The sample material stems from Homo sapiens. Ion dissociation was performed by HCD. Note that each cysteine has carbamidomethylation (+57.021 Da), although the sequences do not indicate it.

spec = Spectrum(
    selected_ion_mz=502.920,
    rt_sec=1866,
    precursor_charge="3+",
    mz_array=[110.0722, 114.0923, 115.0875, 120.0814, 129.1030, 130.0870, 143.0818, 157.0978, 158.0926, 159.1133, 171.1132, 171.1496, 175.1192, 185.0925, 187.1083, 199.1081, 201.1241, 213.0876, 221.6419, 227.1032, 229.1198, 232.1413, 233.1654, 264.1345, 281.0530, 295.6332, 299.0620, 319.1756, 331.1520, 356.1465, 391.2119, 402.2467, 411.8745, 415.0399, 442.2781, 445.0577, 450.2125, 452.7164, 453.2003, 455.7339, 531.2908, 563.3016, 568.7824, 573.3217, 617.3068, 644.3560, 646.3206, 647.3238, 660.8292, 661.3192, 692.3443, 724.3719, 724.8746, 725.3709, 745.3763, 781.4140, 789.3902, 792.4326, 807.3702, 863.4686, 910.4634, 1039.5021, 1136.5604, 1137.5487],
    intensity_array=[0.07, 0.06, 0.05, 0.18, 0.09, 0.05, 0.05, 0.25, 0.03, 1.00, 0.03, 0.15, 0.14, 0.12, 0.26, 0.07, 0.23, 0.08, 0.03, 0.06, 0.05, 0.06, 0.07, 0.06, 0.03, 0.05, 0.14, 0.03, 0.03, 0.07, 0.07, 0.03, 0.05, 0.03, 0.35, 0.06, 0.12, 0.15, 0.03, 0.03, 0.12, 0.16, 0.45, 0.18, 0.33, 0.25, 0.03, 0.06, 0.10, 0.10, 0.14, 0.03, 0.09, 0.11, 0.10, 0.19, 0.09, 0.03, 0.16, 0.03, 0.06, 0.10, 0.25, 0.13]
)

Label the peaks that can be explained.
- 159.1133: a2
- 568.7824: y10^2
- 442.2781: y4
- 617.3068: y11^2
- 187.1083: b2
- 1136.5604: y10
- 644.3560: y6
- 157.0978: internal SP-28
- 781.4140: y7
- 573.3217: y5
- 175.1192: y1
- 185.0925: internal SP
- 660.8292: y12^2
- 1039.5021: y9
- 199.1081: internal PE-28
- 391.2119: y7^2
- 110.0722: imm. H
- 356.1465: internal PEE
- 232.1413: y2
- 227.1032: internal PE
- 910.4634: y8
- 411.8745: y11^3
- 453.2003: internal PPEE
- 171.1132: internal IG
- 221.6419: y4^2
- 158.0926: y1-17
- 455.7339: y8^2

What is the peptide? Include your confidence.
SVSPPEEHAMPIGR
P(correct): 0.99